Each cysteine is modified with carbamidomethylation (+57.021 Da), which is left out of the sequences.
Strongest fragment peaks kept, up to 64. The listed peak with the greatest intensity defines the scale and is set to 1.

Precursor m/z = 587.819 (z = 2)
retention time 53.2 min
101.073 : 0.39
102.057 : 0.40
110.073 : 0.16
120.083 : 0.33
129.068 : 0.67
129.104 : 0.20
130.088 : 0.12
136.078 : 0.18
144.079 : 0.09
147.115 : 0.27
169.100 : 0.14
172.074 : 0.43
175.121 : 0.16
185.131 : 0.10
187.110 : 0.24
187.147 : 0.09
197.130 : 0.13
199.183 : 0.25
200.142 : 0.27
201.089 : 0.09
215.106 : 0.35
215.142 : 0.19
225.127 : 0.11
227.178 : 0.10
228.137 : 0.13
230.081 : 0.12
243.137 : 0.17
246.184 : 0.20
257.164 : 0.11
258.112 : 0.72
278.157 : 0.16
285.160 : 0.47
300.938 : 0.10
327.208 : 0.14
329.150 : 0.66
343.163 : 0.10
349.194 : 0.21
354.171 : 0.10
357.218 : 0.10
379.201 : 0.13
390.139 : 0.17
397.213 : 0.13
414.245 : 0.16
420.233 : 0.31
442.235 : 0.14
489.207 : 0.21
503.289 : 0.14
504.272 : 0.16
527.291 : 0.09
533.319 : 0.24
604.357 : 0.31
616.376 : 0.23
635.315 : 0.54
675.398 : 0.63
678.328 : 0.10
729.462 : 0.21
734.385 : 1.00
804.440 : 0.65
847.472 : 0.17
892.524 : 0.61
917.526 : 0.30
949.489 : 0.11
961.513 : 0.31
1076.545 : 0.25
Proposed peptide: GAELEAAIAAMK
Estimated confidence: 99%
Lower-ranked matches: n/a
Theoretical neutral mass: 1173.6064 Da | Share of listed intensity explained: 35% | From protein: Phosphoglycerate kinase (pgk, A0AAW9JT32) | Protein's organism: Carnobacterium maltaromaticum | Observed mass: 1173.623 Da
Matched peaks: {"b3": 258.112, "b2": 129.068, "y8": 804.440, "y7": 675.398, "E immonium": 102.057, "a2": 101.073, "y6": 604.357, "y4": 420.233, "y9": 917.526, "y1": 147.115, "y5": 533.319, "y3": 349.194, "y1-18": 129.104, "y2": 278.157, "int. AAIA": 327.208, "y1-17": 130.088}

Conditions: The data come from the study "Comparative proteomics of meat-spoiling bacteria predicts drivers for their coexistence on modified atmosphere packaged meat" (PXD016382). The sample: material: bacterial cells; medium: meat simulation medium; time: exponential growth phase. Protease: trypsin. Acquisition details: instrument Q Exactive HF-X, fragmentation HCD.